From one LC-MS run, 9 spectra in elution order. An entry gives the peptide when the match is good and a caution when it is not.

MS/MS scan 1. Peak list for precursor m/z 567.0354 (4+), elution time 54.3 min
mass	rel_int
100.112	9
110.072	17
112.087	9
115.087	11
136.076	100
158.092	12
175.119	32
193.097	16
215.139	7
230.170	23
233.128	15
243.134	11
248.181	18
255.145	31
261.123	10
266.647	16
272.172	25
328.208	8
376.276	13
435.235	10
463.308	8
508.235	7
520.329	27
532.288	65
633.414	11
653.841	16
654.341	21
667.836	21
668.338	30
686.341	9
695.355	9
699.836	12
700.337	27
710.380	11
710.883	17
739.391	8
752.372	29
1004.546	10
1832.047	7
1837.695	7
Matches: {"(+229.16)-GNMPQRGGGGGSGGIGYPYPR at M+1": "85%"}
Formula: C94[13C]4H151N30[15N]O29S | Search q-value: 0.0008 | Protein: Heterogeneous nuclear ribonucleoprotein U (Hnrnpu, Q8VEK3) | Protein positions: 710-730 | Precursor neutral mass: 2264.112 Da (M+1 peak)
Peak annotations: 136.076 imm. Y, 532.288 y4+, 175.119 y1+, 255.145 y2-NH3+, 752.372 y6+, 700.337 b14++, 272.172 y2+, 230.170 intact tag, 266.647 y4++, 233.128 int(YP-CO), 158.092 y1-NH3+, 261.123 int(YP), 435.235 y3+, 695.355 y5+, 112.087 imm. R-NH3

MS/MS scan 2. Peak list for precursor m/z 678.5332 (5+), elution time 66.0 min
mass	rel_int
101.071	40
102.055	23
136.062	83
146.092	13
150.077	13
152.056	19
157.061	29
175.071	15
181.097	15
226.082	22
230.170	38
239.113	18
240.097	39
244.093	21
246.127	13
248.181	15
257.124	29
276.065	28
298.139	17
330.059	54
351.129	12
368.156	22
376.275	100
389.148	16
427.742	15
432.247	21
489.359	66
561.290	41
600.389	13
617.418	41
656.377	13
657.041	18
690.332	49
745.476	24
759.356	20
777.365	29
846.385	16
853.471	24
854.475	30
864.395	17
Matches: {"(+229.16)-MAEESSSSSSSSSPTAATSQQQQQQQLK(+229.16) at M+2": "85%"}
Formula: C130[13C]8H230N38[15N]2O56S | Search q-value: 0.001 | Protein: Cullin-4B (Cul4b, A2A432) | Protein positions: 188-215 | Precursor neutral mass: 3387.630 Da (M+2 peak)
Peak annotations: 376.275 y1+, 489.359 y2+, 690.332 b4+, 617.418 y3+, 561.290 b3+, 101.071 imm. Q, 230.170 intact tag, 777.365 b5+, 745.476 y4+, 102.055 imm. E, 432.247 b2+, 759.356 b5-H2O+, 864.395 b6+, 846.385 b6-H2O+, 600.389 y3-NH3+

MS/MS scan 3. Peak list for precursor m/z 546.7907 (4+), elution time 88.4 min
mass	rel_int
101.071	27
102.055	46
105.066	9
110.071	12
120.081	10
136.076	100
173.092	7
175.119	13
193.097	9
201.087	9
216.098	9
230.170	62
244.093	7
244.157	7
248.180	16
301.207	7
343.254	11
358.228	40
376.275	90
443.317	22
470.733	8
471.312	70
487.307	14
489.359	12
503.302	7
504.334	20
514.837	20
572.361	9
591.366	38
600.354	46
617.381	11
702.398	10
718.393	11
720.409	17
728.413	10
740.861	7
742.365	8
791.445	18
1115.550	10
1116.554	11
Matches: {"(+229.16)-AGLEQGSDAGYLAESQK(+229.16) at M+2": "99%"}
Formula: C88[13C]8H154N22[15N]2O33 | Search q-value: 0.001 | Protein: Trifunctional enzyme subunit alpha, mitochondrial (Hadha, Q8BMS1) | Protein positions: 310-326 | Precursor neutral mass: 2183.134 Da (M+2 peak)
Peak annotations: 136.076 imm. Y, 376.275 y1+, 471.312 b3+, 230.170 intact tag, 102.055 imm. E, 600.354 b4+, 358.228 b2+, 591.366 y3+, 101.071 imm. Q, 443.317 a3+, 504.334 y2+, 791.445 y5+, 720.409 y4+, 487.307 y2-NH3+, 1116.554 b10+ isotope, 728.413 b5+, 1115.550 b10+, 702.398 y4-H2O+, 216.098 int(SQ), 201.087 int(AE), 572.361 a4+, 301.207 b1+, 173.092 int(AE-CO), 244.157 y2-NH3++, 244.093 int(DAG)

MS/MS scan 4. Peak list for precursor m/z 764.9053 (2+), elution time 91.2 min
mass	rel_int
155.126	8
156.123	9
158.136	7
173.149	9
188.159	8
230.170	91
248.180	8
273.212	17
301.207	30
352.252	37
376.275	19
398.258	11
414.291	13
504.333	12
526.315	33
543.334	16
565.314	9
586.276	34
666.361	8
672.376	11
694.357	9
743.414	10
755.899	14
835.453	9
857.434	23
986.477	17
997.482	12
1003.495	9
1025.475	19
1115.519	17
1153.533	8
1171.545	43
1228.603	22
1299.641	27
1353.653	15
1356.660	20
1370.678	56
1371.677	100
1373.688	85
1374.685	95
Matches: {"(+229.16)-ALEEAMEQK(+229.16) + a sodium ion in place of a proton (+21.982 Da) (site open)": "90%"}
Protein: Myosin-9 (Myh9, Q8VDD5) | Protein positions: 1484-1492 | Precursor neutral mass: 1527.796 Da
Peak annotations: 230.170 intact tag, 301.207 b1+, 857.434 y5+, 1228.603 y8+, 376.275 y1+, 1025.475 b7+, 1115.519 y7+, 273.212 a1+, 986.477 y6+, 543.334 b3+, 755.899 precursor-H2O++, 414.291 b2+, 997.482 a7+, 504.333 y2+, 672.376 b4+, 743.414 b5+, 1153.533 b8+

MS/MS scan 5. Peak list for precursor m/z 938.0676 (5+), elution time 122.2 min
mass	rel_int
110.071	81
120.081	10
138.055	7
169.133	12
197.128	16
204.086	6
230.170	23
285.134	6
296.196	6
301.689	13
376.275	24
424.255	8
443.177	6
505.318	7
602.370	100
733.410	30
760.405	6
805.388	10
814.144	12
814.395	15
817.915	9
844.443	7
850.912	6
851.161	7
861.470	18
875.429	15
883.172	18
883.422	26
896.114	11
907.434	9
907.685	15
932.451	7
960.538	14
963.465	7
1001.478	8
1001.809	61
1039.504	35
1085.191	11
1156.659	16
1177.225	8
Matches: {"(+229.16)-ANTSSDLEK(+229.16)DDDAYK(+229.16)TEDSDDIHFEPVVQMPEK(+229.16) at M+1": "99%"}
Formula: C191[13C]16H322N44[15N]4O72S | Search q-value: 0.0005 | Protein: E3 SUMO-protein ligase RanBP2 (Ranbp2, Q9ERU9) | Protein positions: 1827-1859 | Precursor neutral mass: 4685.302 Da (M+1 peak)
Peak annotations: 602.370 y3+, 110.071 imm. H, 1001.809 b21+++, 1039.504 b22+++, 733.410 y4+, 376.275 y1+, 230.170 intact tag, 861.470 y5+, 197.128 int(PV), 1156.659 y8+, 875.429 b12++, 960.538 y6+, 301.689 y3++, 169.133 int(PV-CO), 1085.191 b23+++, 896.114 b18+++, 805.388 b6+, 120.081 imm. F, 817.915 b11++, 1177.225 b25+++, 424.255 int(PVVQ), 505.318 y2+, 844.443 y5-NH3+, 963.465 b20+++, 760.405 b10++, 296.196 int(PVV), 285.134 int(HF)

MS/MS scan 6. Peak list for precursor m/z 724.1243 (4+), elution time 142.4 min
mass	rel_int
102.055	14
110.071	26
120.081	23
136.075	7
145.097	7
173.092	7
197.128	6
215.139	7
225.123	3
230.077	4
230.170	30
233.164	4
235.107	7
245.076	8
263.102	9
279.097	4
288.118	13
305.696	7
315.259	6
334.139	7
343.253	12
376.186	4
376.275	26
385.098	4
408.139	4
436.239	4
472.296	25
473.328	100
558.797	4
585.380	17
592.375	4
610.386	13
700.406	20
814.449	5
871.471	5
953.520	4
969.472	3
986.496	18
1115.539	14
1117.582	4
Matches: {"(+229.16)-IEIDNGDELTADFLYDEVHPK(+229.16) at M+2": "99%"}
Formula: C124[13C]8H201N27[15N]2O43 | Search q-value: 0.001 | Protein: Twinfilin-1 (Twf1, Q91YR1) | Protein positions: 295-315 | Precursor neutral mass: 2892.468 Da (M+2 peak)
Peak annotations: 473.328 y2+, 230.170 intact tag, 376.275 y1+, 110.071 imm. H, 472.296 b2+, 120.081 imm. F, 700.406 b4+, 986.496 b7+, 585.380 b3+, 1115.539 b8+, 102.055 imm. E, 288.118 int(TAD), 610.386 y3+, 343.253 b1+, 263.102 int(DF), 245.076 int(DE), 305.696 y3++, 334.139 int(ADF), 145.097 int(TA-CO), 235.107 int(DF-CO), 173.092 int(TA), 215.139 int(LT), 136.075 imm. Y, 197.128 int(LT-H2O), 315.259 a1+, 814.449 b5+, 871.471 b6+, 592.375 y3-H2O+, 953.520 y6+, 558.797 y7++, 408.139 int(YDE), 376.186 int(DFL), 279.097 int(YD), 230.077 int(DN), 969.472 b7-NH3+

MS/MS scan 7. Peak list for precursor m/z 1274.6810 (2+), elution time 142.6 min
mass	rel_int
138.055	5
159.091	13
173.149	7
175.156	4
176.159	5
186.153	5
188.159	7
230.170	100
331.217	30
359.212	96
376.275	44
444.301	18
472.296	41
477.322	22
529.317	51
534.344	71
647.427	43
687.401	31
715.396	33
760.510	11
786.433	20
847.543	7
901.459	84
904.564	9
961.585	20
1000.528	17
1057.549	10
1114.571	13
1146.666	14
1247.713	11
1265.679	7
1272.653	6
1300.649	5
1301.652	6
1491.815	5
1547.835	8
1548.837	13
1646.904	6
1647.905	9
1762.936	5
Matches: {"(+229.16)-EIGWADVGGWTGQGGSILGTK(+229.16) at M+1": "90%"}
Formula: C109[13C]8H181N27[15N]2O34 | Protein: ATP-dependent 6-phosphofructokinase, platelet type (Pfkp, Q9WUA3) | Protein positions: 459-479 | Precursor neutral mass: 2547.347 Da (M+1 peak)
Peak annotations: 230.170 intact tag, 359.212 b1+, 901.459 b6+, 534.344 y3+, 529.317 b3+, 376.275 y1+, 647.427 y4+, 472.296 b2+, 715.396 b4+, 687.401 a4+, 331.217 a1+, 477.322 y2+, 786.433 b5+, 961.585 y8+, 444.301 a2+, 1000.528 b7+, 1146.666 y10+, 159.091 imm. W, 1548.837 y14+ isotope, 1114.571 b9+, 1247.713 y11+, 760.510 y5+, 1057.549 b8+, 904.564 y7+, 1647.905 y15+ isotope, 1547.835 y14+, 847.543 y6+, 1265.679 precursor-NH3++, 1301.652 b10+ isotope, 1272.653 a10+, 1646.904 y15+, 1300.649 b10+

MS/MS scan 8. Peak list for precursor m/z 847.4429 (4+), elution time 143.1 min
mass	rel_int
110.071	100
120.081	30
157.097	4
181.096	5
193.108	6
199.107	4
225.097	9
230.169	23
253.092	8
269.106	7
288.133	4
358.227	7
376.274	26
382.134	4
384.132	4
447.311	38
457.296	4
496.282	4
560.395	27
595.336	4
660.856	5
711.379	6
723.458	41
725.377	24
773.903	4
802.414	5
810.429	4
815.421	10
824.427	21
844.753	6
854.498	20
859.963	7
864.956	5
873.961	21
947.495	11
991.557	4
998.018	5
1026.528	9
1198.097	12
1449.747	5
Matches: {"(+229.16)-QVQRPGFFMEPTVFTGVEDHMYLAK(+229.16) at M+1": "99%"}
Formula: C150[13C]8H239N35[15N]2O41S2 | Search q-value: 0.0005 | Protein: Mitochondrial 10-formyltetrahydrofolate dehydrogenase (Aldh1l2, Q8K009) | Protein positions: 799-823 | Precursor neutral mass: 3385.742 Da (M+1 peak)
Peak annotations: 110.071 imm. H, 723.458 y4+, 447.311 y2+, 120.081 imm. F, 560.395 y3+, 376.274 y1+, 725.377 b10++, 230.169 intact tag, 824.427 b12++, 873.961 b13++, 854.498 y5+, 1198.097 b19++, 947.495 b14++, 815.421 b12-H2O++, 225.097 int(DH-CO), 1026.528 b16++, 253.092 int(DH), 358.227 b1+, 269.106 int(HM), 844.753 b20+++, 181.096 int(PT-H2O), 998.018 b15++, 660.856 b9++, 1449.747 b10+, 864.956 b13-H2O++, 457.296 b2+, 382.134 int(EDH), 595.336 b8++, 496.282 y6++, 991.557 y6+, 199.107 int(PT), 384.132 int(DHM), 773.903 b11++, 157.097 int(GV)

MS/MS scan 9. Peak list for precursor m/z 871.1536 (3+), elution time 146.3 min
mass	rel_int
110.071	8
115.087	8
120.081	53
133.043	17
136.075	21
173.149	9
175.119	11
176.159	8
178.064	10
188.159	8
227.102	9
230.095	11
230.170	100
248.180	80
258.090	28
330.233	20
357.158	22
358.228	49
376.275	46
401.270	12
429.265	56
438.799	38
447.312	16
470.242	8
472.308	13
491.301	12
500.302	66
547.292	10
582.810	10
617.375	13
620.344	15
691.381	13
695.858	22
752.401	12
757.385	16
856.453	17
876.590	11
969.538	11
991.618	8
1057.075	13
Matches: {"(+229.16)-QAAPC(+57.02)VLFFDELDSIAK(+229.16)AR at M+2": "70%"}
Precursor neutral mass: 2610.439 Da (M+2 peak)
Peak annotations: 230.170 intact tag, 500.302 b3+, 429.265 b2+, 120.081 imm. F, 358.228 b1+, 357.158 int(PC(+57.02)V), 330.233 a1+, 133.043 imm. C(cam), 856.453 b6+, 757.385 b5+, 472.308 a3+, 401.270 a2+, 175.119 y1+, 969.538 b7+, 470.242 int(PC(+57.02)VL)

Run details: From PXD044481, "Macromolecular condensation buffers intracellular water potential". The sample comes from Mus musculus. Experimental condition: material: primary lung fibroblasts; tmt channels: control, hypoosmotic, hyperosmotic, low temperature, high temperature (duplicates) mixed in one run. Proteins were proteolysed with trypsin. Precursors were fragmented using HCD; instrument: Q Exactive.